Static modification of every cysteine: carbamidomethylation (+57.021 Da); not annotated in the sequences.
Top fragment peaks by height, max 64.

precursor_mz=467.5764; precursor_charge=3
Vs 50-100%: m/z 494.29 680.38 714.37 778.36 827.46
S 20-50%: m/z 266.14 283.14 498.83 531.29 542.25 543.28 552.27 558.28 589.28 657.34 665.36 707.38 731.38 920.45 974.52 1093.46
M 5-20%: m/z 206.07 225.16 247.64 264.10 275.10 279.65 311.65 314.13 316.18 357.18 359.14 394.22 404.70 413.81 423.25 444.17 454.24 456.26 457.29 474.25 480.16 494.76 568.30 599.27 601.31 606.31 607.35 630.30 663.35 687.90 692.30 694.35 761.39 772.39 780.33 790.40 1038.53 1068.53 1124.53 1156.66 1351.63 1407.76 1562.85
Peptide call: KAYFLGYM[+15.9949]VHR - 90%
Mods: oxidation on M8; Mass error: +0.2 ppm; Intensity explained: 35%; Backbone bonds with an ion: 4 of 10; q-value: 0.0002; Protein: DNA-directed RNA polymerase II subunit RPB2 (Polr2b, Q8CFI7); Protein positions: 361-371; Protein's organism: Mus musculus; Precursor neutral mass: 1399.707 Da
Assigned peaks:
| m/z | ion |
|---|---|
| 279.65 | y4^2 |
| 394.22 | y3-NH3 |
| 494.29 | y4-CH4SO |
| 558.28 | y4 |
| 663.35 | b6-NH3 |
| 680.38 | b6 |
| 714.37 | y6-CH4SO |
| 778.36 | y6 |
| 827.46 | y7-CH4SO |
| 974.52 | y8-CH4SO |
| 1038.53 | y8 |

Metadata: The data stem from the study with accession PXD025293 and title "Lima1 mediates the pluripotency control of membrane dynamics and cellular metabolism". Sample species: Mus musculus. Cleavage enzyme: trypsin. The instrument was timsTOF Pro. Peaks come from MaxQuant's processed lists, in which most multiply charged fragments are given as 1+.